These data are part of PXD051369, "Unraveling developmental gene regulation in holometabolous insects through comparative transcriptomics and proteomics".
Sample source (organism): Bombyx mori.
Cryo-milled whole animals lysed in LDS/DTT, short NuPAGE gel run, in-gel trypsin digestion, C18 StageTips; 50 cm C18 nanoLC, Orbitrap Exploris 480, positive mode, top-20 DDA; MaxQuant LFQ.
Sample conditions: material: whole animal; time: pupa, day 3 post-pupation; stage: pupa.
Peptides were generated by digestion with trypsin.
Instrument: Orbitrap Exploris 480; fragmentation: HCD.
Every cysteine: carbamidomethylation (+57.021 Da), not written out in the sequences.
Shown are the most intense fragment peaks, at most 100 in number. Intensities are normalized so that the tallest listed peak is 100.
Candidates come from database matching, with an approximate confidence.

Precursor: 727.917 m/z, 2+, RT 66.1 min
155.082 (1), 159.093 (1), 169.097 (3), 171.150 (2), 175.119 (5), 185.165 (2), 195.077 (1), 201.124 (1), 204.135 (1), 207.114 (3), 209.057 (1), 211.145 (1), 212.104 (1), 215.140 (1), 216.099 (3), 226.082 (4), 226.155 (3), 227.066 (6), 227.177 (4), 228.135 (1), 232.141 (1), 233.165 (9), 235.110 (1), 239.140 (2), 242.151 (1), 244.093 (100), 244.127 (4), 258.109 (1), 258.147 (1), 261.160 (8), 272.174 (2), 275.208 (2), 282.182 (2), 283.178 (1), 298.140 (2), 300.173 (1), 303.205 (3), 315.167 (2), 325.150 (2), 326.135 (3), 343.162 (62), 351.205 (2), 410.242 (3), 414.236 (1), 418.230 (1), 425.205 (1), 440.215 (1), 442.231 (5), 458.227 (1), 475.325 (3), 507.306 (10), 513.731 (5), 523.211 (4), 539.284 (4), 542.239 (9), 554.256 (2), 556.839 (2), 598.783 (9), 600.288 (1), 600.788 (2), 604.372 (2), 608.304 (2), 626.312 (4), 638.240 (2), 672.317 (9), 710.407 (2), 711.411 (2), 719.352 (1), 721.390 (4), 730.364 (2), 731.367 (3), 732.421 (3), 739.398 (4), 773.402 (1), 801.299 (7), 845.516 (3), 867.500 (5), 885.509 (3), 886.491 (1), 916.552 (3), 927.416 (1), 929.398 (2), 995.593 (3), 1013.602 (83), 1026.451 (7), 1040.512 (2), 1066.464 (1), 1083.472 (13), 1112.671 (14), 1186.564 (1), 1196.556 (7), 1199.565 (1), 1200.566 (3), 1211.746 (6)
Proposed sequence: DQVVPALQESLKK
Estimated probability: 0.99
Formula: C64H111N17O21
Calculated mass: 1453.8140 Da
Intensity explained: 65%
Fragment annotation:
- int. PA, 169.097
- int. SL, 201.124
- a2+, 216.099
- b2-H2O+, 226.082
- b2-NH3+, 227.066
- int. QV, 228.135
- int. LQ, 242.151
- b2+, 244.093
- int. QE, 258.109
- y2+, 275.208
- int. PAL, 282.182
- a3+, 315.167
- b3-H2O+, 325.150
- b3-NH3+, 326.135
- b3+, 343.162
- int. PALQ, 410.242
- a4+, 414.236
- b4-NH3+, 425.205
- b4+, 442.231
- int. LQES, 458.227
- y4+, 475.325
- y9++, 507.306
- b5+, 539.284
- y10++, 556.839
- y5+, 604.372
- int. PALQES, 626.312
- y6+, 732.421
- y7+, 845.516
- y8+, 916.552
- y9-H2O+, 995.593
- y9+, 1013.602
- y10+, 1112.671
- y11+, 1211.746
Probable second peptide in the scan: IFLGPKYDCMGR (2+, m/z 728.86): y1+ 175.119, y2+ 232.141, b2+ 261.160, y4+ 523.211, y5+ 638.240, y6+ 801.299, y7+ 929.398, y8+ 1026.451, y9+ 1083.472, y10+ 1196.556